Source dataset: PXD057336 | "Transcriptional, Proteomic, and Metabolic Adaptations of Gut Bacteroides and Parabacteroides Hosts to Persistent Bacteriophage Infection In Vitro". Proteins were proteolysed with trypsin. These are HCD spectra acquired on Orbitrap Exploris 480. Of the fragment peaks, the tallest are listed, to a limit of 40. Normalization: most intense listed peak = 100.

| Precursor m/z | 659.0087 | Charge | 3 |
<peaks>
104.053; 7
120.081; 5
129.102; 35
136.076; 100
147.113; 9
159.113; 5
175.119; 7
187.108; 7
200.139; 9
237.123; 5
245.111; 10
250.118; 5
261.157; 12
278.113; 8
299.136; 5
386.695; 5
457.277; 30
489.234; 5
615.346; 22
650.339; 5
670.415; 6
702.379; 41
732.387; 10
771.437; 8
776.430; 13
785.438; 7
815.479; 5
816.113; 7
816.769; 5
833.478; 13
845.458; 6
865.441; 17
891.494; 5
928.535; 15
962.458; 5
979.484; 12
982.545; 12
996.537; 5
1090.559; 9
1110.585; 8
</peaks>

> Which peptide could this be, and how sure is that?
LKDVLTYYNYSGTPVNK (prob. 99%)

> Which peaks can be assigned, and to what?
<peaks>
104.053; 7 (n/a)
120.081; 5 (n/a)
129.102; 35 (y1-18)
136.076; 100 (immonium Y)
147.113; 9 (y1)
159.113; 5 (n/a)
175.119; 7 (n/a)
187.108; 7 (n/a)
200.139; 9 (n/a)
237.123; 5 (n/a)
245.111; 10 (n/a)
250.118; 5 (int(YN-28))
261.157; 12 (y2)
278.113; 8 (int(YN))
299.136; 5 (n/a)
386.695; 5 (n/a)
457.277; 30 (y4)
489.234; 5 (n/a)
615.346; 22 (y6)
650.339; 5 (n/a)
670.415; 6 (b6)
702.379; 41 (y7)
732.387; 10 (n/a)
771.437; 8 (n/a)
776.430; 13 (n/a)
785.438; 7 (n/a)
815.479; 5 (n/a)
816.113; 7 (n/a)
816.769; 5 (n/a)
833.478; 13 (b7)
845.458; 6 (n/a)
865.441; 17 (y8)
891.494; 5 (n/a)
928.535; 15 (n/a)
962.458; 5 (y9-17)
979.484; 12 (y9)
982.545; 12 (n/a)
996.537; 5 (b8)
1090.559; 9 (n/a)
1110.585; 8 (b9)
</peaks>

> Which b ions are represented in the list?
b6, b7, b8 and b9.

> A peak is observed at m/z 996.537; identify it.
The signal at m/z 996.537 corresponds to b8, namely the first 8 residues (LKDVLTYY), charge 1+.